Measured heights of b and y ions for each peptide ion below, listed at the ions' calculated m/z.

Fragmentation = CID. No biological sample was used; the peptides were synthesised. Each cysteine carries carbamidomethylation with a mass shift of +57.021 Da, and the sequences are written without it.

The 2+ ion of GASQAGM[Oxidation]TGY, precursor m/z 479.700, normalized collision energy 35
182.081 290 (y1)
216.098 161 (b3)
239.103 153 (y2)
340.150 474 (y3)
344.156 236 (b4)
415.194 752 (b5)
472.215 166 (b6)
487.186 143 (y4)
544.207 999 (y5)
615.244 704 (y6)
619.250 468 (b7)
720.298 199 (b8)
743.303 145 (y7)
777.320 287 (b9)
830.335 13 (y8)

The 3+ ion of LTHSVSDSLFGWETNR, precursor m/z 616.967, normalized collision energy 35
175.119 13 (y1)
195.608 1 (y3^2)
215.139 5 (b2)
220.119 2 (b4^2)
260.130 17 (y4^2)
289.162 116 (y2)
313.169 31 (b6^2)
352.198 16 (b3)
353.169 163 (y5^2)
370.682 7 (b7^2)
381.680 136 (y6^2)
390.210 415 (y3)
414.198 59 (b8^2)
439.230 22 (b4)
455.214 750 (y7^2)
470.740 340 (b9^2)
511.756 44 (y8^2)
519.252 710 (y4)
538.298 29 (b5)
544.275 443 (b10^2)
555.272 61 (y9^2)
572.785 322 (b11^2)
625.330 14 (b6)
665.825 380 (b12^2)
705.331 477 (y5)
730.346 452 (b13^2)
740.357 52 (b7)
749.352 14 (y13^2)
762.353 999 (y6)
780.870 241 (b14^2)
827.389 85 (b8)
837.892 78 (b15^2)
868.405 11 (y15^2)
909.421 412 (y7)
940.473 404 (b9)
1022.505 5 (y8)
1087.542 175 (b10)
1109.537 4 (y9)
1144.563 132 (b11)
1224.564 1 (y10)
1330.643 7 (b12)

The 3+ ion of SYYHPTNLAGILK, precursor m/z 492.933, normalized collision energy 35
147.113 2 (y1)
187.144 1 (y3^2)
251.103 89 (b2)
251.173 89 (y5^2)
260.197 4 (y2)
276.116 2 (b4^2)
307.715 3 (y6^2)
364.737 2 (y7^2)
373.281 3 (y3)
375.166 5 (b6^2)
414.166 5 (b3)
415.261 2 (y8^2)
430.302 60 (y4)
432.188 10 (b7^2)
463.787 50 (y9^2)
488.730 1 (b8^2)
501.340 53 (y5)
524.248 30 (b9^2)
532.317 26 (y10^2)
551.225 13 (b4)
552.759 4 (b10^2)
609.301 3 (b11^2)
613.848 999 (y11^2)
614.424 999 (y6)
648.278 1 (b5)
665.843 5 (b12^2)
695.380 28 (y12^2)
728.466 8 (y7)
749.325 3 (b6)
829.514 1 (y8)
863.368 14 (b7)
926.567 76 (y9)
976.452 6 (b8)
1047.489 1 (b9)
1063.626 1 (y10)
1104.511 1 (b10)
1217.595 1 (b11)

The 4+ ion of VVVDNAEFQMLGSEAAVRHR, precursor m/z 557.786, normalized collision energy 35
175.119 20 (y1)
189.787 2 (y4^3)
199.144 29 (b2)
213.466 5 (y5^3)
237.145 6 (y6^3)
284.177 9 (y4^2)
298.213 14 (b3)
309.170 2 (y8^3)
312.178 8 (y2)
328.177 4 (y9^3)
355.214 17 (y6^2)
365.872 40 (y10^3)
409.552 132 (y11^3)
413.239 22 (b4)
419.736 22 (y7^2)
452.238 42 (y12^3)
463.252 110 (y8^2)
468.279 40 (y3)
491.762 819 (y9^2)
501.261 507 (y13^3)
527.282 50 (b5)
544.275 80 (y14^3)
548.305 291 (y10^2)
567.347 120 (y4)
598.320 44 (b6)
613.825 539 (y11^2)
677.334 999 (y18^3)
677.854 999 (y12^2)
685.342 20 (b19^3)
709.422 65 (y6)
710.357 77 (y19^3)
727.362 122 (b7)
751.388 250 (y13^2)
815.910 43 (y14^2)
851.428 10 (y15^2)
874.430 83 (b8)
908.450 28 (y16^2)
925.496 1 (y8)
965.963 8 (y17^2)
982.518 4 (y9)
1002.489 100 (b9)
1015.497 1 (y18^2)
1133.530 84 (b10)

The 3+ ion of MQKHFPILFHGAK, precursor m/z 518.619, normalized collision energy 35
147.113 6 (y1)
206.619 10 (y4^2)
218.150 10 (y2)
260.106 113 (b2)
263.134 8 (b4^2)
275.171 48 (y3)
280.153 15 (y5^2)
336.668 174 (b5^2)
336.695 174 (y6^2)
385.194 83 (b6^2)
388.201 28 (b3)
393.237 35 (y7^2)
412.230 84 (y4)
441.736 798 (b7^2)
441.763 798 (y8^2)
498.278 224 (b8^2)
515.298 2 (y9^2)
525.260 26 (b4)
559.299 274 (y5)
571.813 69 (b9^2)
583.827 256 (y10^2)
640.342 122 (b10^2)
647.875 217 (y11^2)
668.853 31 (b11^2)
672.329 999 (b5)
672.383 999 (y6)
704.371 276 (b12^2)
711.904 135 (y12^2)
769.381 10 (b6)
785.467 140 (y7)
882.465 344 (b7)
882.520 344 (y8)
995.549 9 (b8)
1029.588 36 (y9)
1142.618 2 (b9)
1166.647 12 (y10)